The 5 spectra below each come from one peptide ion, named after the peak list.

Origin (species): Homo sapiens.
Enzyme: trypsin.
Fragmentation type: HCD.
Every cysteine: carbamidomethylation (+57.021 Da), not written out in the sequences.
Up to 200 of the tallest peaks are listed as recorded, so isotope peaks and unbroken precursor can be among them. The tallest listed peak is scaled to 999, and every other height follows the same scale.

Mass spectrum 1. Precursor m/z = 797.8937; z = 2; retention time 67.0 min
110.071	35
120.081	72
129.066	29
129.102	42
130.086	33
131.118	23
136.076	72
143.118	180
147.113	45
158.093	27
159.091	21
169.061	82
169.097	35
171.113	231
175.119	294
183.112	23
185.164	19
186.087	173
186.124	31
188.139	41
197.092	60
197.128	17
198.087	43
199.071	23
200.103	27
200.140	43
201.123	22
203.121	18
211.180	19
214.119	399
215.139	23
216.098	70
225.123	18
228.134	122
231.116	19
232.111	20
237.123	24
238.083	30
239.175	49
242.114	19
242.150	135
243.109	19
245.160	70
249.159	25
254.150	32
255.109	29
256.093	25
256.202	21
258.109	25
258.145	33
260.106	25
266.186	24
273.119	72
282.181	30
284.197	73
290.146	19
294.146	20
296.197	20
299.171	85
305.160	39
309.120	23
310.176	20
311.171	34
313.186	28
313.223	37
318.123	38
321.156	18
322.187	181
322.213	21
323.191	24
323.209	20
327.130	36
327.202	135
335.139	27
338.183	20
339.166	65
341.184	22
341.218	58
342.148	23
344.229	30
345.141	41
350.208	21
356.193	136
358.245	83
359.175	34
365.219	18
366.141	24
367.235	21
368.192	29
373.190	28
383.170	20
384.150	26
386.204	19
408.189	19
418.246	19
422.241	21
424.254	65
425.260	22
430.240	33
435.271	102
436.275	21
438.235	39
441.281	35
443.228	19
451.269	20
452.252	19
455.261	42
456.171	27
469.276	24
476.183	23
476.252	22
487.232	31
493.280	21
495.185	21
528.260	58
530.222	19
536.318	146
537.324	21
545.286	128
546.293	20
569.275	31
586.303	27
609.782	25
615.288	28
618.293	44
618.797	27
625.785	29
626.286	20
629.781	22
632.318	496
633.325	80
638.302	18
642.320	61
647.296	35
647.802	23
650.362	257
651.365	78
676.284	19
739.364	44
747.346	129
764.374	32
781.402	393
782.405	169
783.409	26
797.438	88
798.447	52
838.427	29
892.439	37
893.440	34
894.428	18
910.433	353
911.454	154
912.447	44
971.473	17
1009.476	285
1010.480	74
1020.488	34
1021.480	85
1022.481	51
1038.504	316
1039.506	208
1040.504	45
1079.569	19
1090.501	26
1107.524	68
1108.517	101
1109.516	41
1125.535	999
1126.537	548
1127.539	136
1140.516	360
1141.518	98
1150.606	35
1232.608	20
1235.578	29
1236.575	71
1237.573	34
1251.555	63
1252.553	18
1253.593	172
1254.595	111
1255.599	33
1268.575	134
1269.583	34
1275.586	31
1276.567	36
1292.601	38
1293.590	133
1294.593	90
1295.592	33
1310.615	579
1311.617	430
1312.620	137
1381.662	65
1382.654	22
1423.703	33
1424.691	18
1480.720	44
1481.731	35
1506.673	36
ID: LGIGQSQEMNTLFR via the M+1 peak
Estimated probability: 90%
Elemental formula: C68H112N20O22S | Share of listed intensity explained: 57% | Bonds covered: 12 of 13 | Residues the ladder does not order: Q7-E8
Peaks accounted for:
- y1, 175.119
- y2, 322.187
- y3, 435.271
- y4, 536.318
- y5, 650.362
- y6, 781.402
- y8, 1038.504
- y9, 1125.535
- y10, 1253.593
- y11, 1310.615
- y12, 1423.703
- y13, 1480.720
- b2, 171.113
- b3, 284.197
- b4, 341.218
- b5, 469.276
- y1-NH3, 158.093
- y2-NH3, 305.160
- y3-NH3, 418.246
- y6-NH3, 764.374
- y7-H2O, 892.439
- y8-H2O, 1020.488
- y8-NH3, 1021.480
- y9-H2O, 1107.524
- y9-NH3, 1108.517
- y10-H2O, 1235.578
- y10-NH3, 1236.575
- y10-H2O 2+, 618.293
- y11-H2O, 1292.601
- y11-NH3, 1293.590
- y11-NH3 2+, 647.296
- b3-H2O, 266.186
- b4-H2O, 323.209
- b5-H2O, 451.269
- b5-NH3, 452.252
- a2, 143.118
- a3, 256.202
- a4, 313.223
- a5, 441.281
- int(GQ), 186.087
- int(TL-H2O), 197.128
- int(QS-H2O), 198.087
- int(TL), 215.139
- int(QS), 216.098
- int(GIG), 228.134
- int(GQS-H2O), 255.109
- int(QE), 258.109
- int(GQS), 273.119
- int(IGQ), 299.171
- int(SQE-H2O), 327.130
- int(SQE), 345.141
- int(GIGQ), 356.193
- int(IGQS), 386.204
- int(SQEM), 476.183
- int(NTLF), 476.252
- immonium F, 120.081
- y2 isotope, 323.191
- y3 isotope, 436.275
- y4 isotope, 537.324
- y10-H2O 2+ isotope, 618.797
- y11-NH3 2+ isotope, 647.802
- y5 isotope, 651.365
- y6 isotope, 782.405
- y6 2nd isotope, 783.409
- y7-H2O isotope, 893.440
- y8-NH3 isotope, 1022.481
- y8 isotope, 1039.506
- y8 2nd isotope, 1040.504
- y9-NH3 isotope, 1109.516
- y9 isotope, 1126.537
- y9 2nd isotope, 1127.539
- y10-NH3 isotope, 1237.573
- y10 isotope, 1254.595
- y10 2nd isotope, 1255.599
- y11-NH3 isotope, 1294.593
- y11-NH3 2nd isotope, 1295.592
- y11 isotope, 1311.617
- y11 2nd isotope, 1312.620
- y13 isotope, 1481.731

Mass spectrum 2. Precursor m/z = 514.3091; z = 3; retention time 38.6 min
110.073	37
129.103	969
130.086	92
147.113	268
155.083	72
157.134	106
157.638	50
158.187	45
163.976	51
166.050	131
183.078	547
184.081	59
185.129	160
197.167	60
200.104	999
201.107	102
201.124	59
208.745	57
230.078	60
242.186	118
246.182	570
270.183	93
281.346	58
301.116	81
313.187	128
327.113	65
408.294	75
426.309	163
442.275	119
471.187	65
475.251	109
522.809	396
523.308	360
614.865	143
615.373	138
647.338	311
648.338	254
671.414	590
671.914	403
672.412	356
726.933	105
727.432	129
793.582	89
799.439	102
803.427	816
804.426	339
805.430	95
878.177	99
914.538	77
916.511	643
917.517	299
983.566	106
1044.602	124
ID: AQIALKLGVTANDVK
Estimated probability: 99%
Elemental formula: C68H121N19O21 | Share of listed intensity explained: 87% | Bonds covered: 9 of 14 | Protein match: Malate dehydrogenase, cytoplasmic (MDH1, P40925) | Position in protein: 165-179 | Residues the ladder does not order: A1-Q2, A4-L5, G8-V9, T10-A11, N12-D13
Peaks accounted for:
- y1, 147.113
- y2, 246.182
- y4, 475.251
- y6, 647.338
- y8, 803.427
- y9, 916.511
- y10, 1044.602
- y10 2+, 522.809
- y12 2+, 614.865
- y13 2+, 671.414
- b2, 200.104
- b3, 313.187
- y1-H2O, 129.103
- y1-NH3, 130.086
- y14-NH3 2+, 726.933
- b2-NH3, 183.078
- int(IA-CO), 157.134
- int(IA), 185.129
- int(VT), 201.124
- int(ND), 230.078
- int(LK), 242.186
- int(LGV), 270.183
- int(AND), 301.116
- int(IALK), 426.309
- b2-NH3 isotope, 184.081
- b2 isotope, 201.107
- y10 2+ isotope, 523.308
- y6 isotope, 648.338
- y13 2+ isotope, 671.914
- y13 2+ 2nd isotope, 672.412
- y14-NH3 2+ isotope, 727.432
- y8 isotope, 804.426
- y8 2nd isotope, 805.430
- y9 isotope, 917.517

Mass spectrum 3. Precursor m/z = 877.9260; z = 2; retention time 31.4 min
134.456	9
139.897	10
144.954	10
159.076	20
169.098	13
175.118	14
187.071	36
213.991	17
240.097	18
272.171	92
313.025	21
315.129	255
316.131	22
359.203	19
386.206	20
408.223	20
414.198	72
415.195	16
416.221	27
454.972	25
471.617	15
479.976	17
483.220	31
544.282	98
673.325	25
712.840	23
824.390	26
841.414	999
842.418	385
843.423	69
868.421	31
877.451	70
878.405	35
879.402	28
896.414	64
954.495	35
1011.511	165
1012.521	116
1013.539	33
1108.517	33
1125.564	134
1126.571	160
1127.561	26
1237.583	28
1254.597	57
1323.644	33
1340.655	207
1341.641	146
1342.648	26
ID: GEQVSQNGLPAEQGSPR via the M+1 peak
Estimated probability: 85%
Competing matches: GEQVSQ[+0.9840]NGLPAEQGSPR, 5%
Elemental formula: C71H116N24O28 | Share of listed intensity explained: 81% | Bonds covered: 13 of 16 | Protein match: Spectrin beta chain, non-erythrocytic 1 (SPTBN1, Q01082) | Position in protein: 2124-2140 | Residues the ladder does not order: G1-E2, S5-Q6, P10-A11
Peaks accounted for (first sequence):
- y1, 175.118
- y2, 272.171
- y3, 359.203
- y4, 416.221
- y5, 544.282
- y6, 673.325
- y8, 841.414
- y9, 954.495
- y10, 1011.511
- y11, 1125.564
- y13, 1340.655
- b2, 187.071
- b3, 315.129
- b4, 414.198
- y8-NH3, 824.390
- b5-H2O, 483.220
- b9-NH3, 896.414
- a2, 159.076
- a4, 386.206
- prec-H2O 2+, 868.421
- int(PA), 169.098
- b3 isotope, 316.131
- y8 isotope, 842.418
- y8 2nd isotope, 843.423
- y10 isotope, 1012.521
- y11 isotope, 1126.571

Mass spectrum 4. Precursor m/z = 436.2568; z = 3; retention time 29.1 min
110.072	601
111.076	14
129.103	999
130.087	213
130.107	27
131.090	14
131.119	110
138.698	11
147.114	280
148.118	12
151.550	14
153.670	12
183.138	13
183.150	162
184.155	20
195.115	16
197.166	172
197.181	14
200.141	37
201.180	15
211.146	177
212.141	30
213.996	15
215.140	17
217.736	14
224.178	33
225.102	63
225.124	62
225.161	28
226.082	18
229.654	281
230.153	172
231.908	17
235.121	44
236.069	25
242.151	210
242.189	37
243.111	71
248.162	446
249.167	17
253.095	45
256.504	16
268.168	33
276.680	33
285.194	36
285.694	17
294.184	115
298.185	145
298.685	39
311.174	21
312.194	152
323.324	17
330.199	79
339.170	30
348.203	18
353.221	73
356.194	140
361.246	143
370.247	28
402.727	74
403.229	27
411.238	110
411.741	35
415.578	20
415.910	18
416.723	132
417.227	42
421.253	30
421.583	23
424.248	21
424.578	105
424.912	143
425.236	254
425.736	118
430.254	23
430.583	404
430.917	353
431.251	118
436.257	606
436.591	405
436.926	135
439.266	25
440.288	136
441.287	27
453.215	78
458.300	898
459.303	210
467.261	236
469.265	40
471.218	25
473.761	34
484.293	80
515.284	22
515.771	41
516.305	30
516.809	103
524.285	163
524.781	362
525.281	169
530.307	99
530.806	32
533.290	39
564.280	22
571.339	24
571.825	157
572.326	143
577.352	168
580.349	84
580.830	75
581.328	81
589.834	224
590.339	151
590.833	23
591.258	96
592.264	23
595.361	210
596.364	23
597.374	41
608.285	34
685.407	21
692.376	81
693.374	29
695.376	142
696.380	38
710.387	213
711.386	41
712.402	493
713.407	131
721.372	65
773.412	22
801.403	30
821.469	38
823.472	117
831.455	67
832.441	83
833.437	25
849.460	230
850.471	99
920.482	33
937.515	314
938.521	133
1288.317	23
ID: KLQNIDHPLTK
Estimated probability: 99%
Elemental formula: C58H99N17O17 | Share of listed intensity explained: 85% | Bonds covered: 10 of 10 | Protein match: Semaphorin-6D (SEMA6D, Q8NFY4) | Position in protein: 852-862 | Residues the ladder does not order: none
Peaks accounted for:
- y1, 147.114
- y2, 248.162
- y3, 361.246
- y4, 458.300
- y4 2+, 229.654
- y5, 595.361
- y5 2+, 298.185
- y6, 710.387
- y7, 823.472
- y8, 937.515
- y8 2+, 469.265
- y9 2+, 533.290
- y10 2+, 589.834
- b2, 242.189
- b3, 370.247
- b4, 484.293
- b5, 597.374
- b6, 712.402
- b7, 849.460
- b7 2+, 425.236
- b8 2+, 473.761
- b9 2+, 530.307
- b10 2+, 580.830
- y1-H2O, 129.103
- y1-NH3, 130.087
- y2-H2O, 230.153
- y4-H2O, 440.288
- y5-H2O, 577.352
- y6-H2O, 692.376
- y8-NH3, 920.482
- y9-H2O 2+, 524.285
- y9-NH3 2+, 524.781
- y10-NH3 2+, 581.328
- b2-H2O, 224.178
- b2-NH3, 225.161
- b3-NH3, 353.221
- b4-NH3, 467.261
- b5-NH3, 580.349
- b6-NH3, 695.376
- b7-H2O, 831.455
- b7-NH3, 832.441
- b7-NH3 2+, 416.723
- b10-H2O 2+, 571.825
- a7, 821.469
- prec-H2O 3+, 430.254
- prec-NH3 3+, 430.583
- prec 3+, 436.257
- int(PL-CO), 183.150
- int(PL), 211.146
- int(LT), 215.140
- int(DH-CO), 225.102
- int(HP), 235.121
- int(LQ), 242.151
- int(QN), 243.111
- int(DH), 253.095
- int(PLT-H2O), 294.184
- int(PLT), 312.194
- int(HPL), 348.203
- int(LQN), 356.194
- immonium H, 110.072
- immonium H isotope, 111.076
- y1-H2O isotope, 130.107
- y1-NH3 isotope, 131.090
- y1 isotope, 148.118
- int(PL-CO) isotope, 184.155
- y2 isotope, 249.167
- y5 2+ isotope, 298.685
- b7-NH3 2+ isotope, 417.227
- b7 2+ isotope, 425.736
- prec-NH3 3+ isotope, 430.917
- prec-NH3 3+ 2nd isotope, 431.251
- prec 3+ isotope, 436.591
- prec 3+ 2nd isotope, 436.926
- y4 isotope, 459.303
- y9-NH3 2+ isotope, 525.281
- b9 2+ isotope, 530.806
- b10-H2O 2+ isotope, 572.326
- y10 2+ isotope, 590.339
- y5 isotope, 596.364
- y6-H2O isotope, 693.374
- b6-NH3 isotope, 696.380
- y6 isotope, 711.386
- b6 isotope, 713.407
- b7-NH3 isotope, 833.437
- y8 isotope, 938.521

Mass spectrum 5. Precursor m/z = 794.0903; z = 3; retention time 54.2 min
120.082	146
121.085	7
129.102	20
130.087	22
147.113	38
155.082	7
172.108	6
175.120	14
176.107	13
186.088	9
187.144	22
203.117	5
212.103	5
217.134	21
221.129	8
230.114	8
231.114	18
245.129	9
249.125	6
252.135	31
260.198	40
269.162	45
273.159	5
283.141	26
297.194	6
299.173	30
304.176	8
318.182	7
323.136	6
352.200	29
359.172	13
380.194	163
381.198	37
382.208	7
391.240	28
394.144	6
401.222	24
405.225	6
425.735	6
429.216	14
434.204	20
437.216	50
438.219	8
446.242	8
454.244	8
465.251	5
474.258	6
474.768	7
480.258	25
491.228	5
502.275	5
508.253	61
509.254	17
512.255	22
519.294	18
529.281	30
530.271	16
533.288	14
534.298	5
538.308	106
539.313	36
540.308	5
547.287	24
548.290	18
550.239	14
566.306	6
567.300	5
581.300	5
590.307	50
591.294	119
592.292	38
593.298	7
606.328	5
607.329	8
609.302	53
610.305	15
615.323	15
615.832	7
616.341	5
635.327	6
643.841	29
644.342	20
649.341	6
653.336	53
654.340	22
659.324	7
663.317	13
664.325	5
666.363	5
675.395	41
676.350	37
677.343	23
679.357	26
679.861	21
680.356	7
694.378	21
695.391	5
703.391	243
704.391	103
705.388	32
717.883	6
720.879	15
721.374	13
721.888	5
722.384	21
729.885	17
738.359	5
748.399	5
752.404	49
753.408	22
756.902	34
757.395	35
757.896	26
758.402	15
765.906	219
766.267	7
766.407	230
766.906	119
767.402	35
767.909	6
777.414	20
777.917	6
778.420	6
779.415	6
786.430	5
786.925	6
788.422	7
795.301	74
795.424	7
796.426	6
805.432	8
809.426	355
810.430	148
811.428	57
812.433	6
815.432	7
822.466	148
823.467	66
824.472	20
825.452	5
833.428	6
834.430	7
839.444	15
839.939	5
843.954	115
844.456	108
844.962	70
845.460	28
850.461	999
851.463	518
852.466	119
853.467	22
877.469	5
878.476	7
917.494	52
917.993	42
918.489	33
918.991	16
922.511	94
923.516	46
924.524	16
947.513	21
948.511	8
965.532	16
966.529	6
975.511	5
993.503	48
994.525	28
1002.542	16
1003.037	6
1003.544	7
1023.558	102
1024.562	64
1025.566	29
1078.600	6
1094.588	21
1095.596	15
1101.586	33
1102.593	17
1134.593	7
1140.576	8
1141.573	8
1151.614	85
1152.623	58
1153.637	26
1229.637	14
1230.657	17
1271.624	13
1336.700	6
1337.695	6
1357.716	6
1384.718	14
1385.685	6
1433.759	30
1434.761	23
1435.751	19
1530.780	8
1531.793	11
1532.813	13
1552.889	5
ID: RFTQGLFPPGQGATIGVDFMIK
Estimated probability: 99%
Elemental formula: C110H170N28O29S | Share of listed intensity explained: 77% | Bonds covered: 20 of 21 | Protein match: Ras-related protein Rab-30 (RAB30, Q15771) | Position in protein: 28-49 | Residues the ladder does not order: R1-F2
Peaks accounted for:
- y1, 147.113
- y2, 260.198
- y3, 391.240
- y4, 538.308
- y5, 653.336
- y6, 752.404
- y7, 809.426
- y8, 922.511
- y9, 1023.558
- y10, 1094.588
- y11, 1151.614
- y13, 1336.700
- y14, 1433.759
- y15 2+, 765.906
- y16 2+, 839.444
- b2, 304.176
- b3, 405.225
- b3 2+, 203.117
- b4, 533.288
- b5, 590.307
- b6, 703.391
- b6 2+, 352.200
- b7, 850.461
- b7 2+, 425.735
- b8, 947.513
- b8 2+, 474.258
- b10, 1101.586
- b11, 1229.637
- b11 2+, 615.323
- b12 2+, 643.841
- b13, 1357.716
- b13 2+, 679.357
- b14 2+, 729.885
- b15 2+, 786.430
- y1-H2O, 129.102
- y1-NH3, 130.087
- y5-H2O, 635.327
- y11-NH3, 1134.593
- y15-H2O 2+, 756.902
- y15-NH3 2+, 757.395
- b7-NH3, 833.428
- b8-H2O 2+, 465.251
- b11-H2O 2+, 606.328
- b14-H2O 2+, 720.879
- b15-H2O 2+, 777.414
- a6, 675.395
- a7, 822.466
- prec-NH3 3+, 788.422
- int(PG), 155.082
- int(QG), 186.088
- int(TQ-H2O), 212.103
- int(FP-CO), 217.134
- int(FT-CO), 221.129
- int(TQ), 230.114
- int(FT-H2O), 231.114
- int(FP), 245.129
- int(FT), 249.125
- int(PPG), 252.135
- int(PGQ), 283.141
- int(QGL), 299.173
- int(GLF), 318.182
- int(PPGQ), 380.194
- int(DFM), 394.144
- int(FTQG), 434.204
- int(PPGQG), 437.216
- int(QGLF), 446.242
- int(PPGQGA), 508.253
- immonium F, 120.082
- immonium F isotope, 121.085
- int(PPGQ) isotope, 381.198
- int(PPGQG) isotope, 438.219
- int(PPGQGA) isotope, 509.254
- y4 isotope, 539.313
- b12 2+ isotope, 644.342
- y5 isotope, 654.340
- b13 2+ isotope, 679.861
- b6 isotope, 704.391
- b6 2nd isotope, 705.388
- b14-H2O 2+ isotope, 721.374
- y6 isotope, 753.408
- y15-NH3 2+ isotope, 757.896
- y15-NH3 2+ 2nd isotope, 758.402
- y15 2+ isotope, 766.407
- y15 2+ 2nd isotope, 766.906
- y15 2+ 3rd isotope, 767.402
- b15-H2O 2+ isotope, 777.917
- b15-H2O 2+ 2nd isotope, 778.420
- b15 2+ isotope, 786.925
- y7 isotope, 810.430
- y7 2nd isotope, 811.428
- y7 3rd isotope, 812.433
- a7 isotope, 823.467
- a7 2nd isotope, 824.472
- y16 2+ isotope, 839.939
- b7 isotope, 851.463
- b7 2nd isotope, 852.466
- b7 3rd isotope, 853.467
- y8 isotope, 923.516
- y8 2nd isotope, 924.524
- b8 isotope, 948.511
- y9 isotope, 1024.562
- y9 2nd isotope, 1025.566
- y10 isotope, 1095.596
- b10 isotope, 1102.593
- y11 isotope, 1152.623
- y13 isotope, 1337.695
- y14 isotope, 1434.761